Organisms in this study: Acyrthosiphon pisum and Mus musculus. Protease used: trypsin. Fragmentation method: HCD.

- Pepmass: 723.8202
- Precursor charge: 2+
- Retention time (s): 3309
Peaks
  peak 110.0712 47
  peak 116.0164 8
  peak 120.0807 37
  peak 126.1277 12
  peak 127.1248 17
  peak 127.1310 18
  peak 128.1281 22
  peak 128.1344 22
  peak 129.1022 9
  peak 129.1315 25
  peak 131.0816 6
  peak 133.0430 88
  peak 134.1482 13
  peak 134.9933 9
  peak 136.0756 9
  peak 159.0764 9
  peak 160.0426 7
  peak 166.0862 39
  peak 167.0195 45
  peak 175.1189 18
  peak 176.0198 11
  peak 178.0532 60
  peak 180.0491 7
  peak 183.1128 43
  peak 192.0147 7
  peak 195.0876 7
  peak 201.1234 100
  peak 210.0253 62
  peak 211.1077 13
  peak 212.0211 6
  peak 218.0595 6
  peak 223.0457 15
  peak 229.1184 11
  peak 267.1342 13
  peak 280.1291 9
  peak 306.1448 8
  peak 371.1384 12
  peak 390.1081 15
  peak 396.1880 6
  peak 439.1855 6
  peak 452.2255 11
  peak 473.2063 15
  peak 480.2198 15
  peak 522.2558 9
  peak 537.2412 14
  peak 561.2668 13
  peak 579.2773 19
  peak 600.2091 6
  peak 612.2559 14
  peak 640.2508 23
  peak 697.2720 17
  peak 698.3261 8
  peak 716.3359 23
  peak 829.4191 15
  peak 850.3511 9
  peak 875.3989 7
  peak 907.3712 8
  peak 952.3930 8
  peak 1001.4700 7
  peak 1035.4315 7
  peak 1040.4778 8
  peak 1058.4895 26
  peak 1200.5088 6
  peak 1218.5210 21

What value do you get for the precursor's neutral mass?
1445.626 Da; that is (m/z − 1.00728) times 2.

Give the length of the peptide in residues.
14 amino acid residues.

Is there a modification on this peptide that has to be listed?
Yes, it is modified: carbamidomethylation on C3.

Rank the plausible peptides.
EVC[+57.0215]GGDLHGPTGTF - 99%

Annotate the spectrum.
ion	m/z
a2	201.1234
C(cam) immonium	133.0430
H immonium	110.0712
y1	166.0862
F immonium	120.0807
y11	1058.4895
y7	716.3359
y12	1218.5210
y6	579.2773
internal C[+57.0215]GGD	390.1081
y8	829.4191
y6-H2O	561.2668
b2-H2O	211.1077
y2	267.1342
b3-H2O	371.1384
b2	229.1184
y5	522.2558
b8-H2O	850.3511
b9-H2O	907.3712
y11-H2O	1040.4778
y3-H2O	306.1448
y7-H2O	698.3261
y10	1001.4700
b6-H2O	600.2091
y12-H2O	1200.5088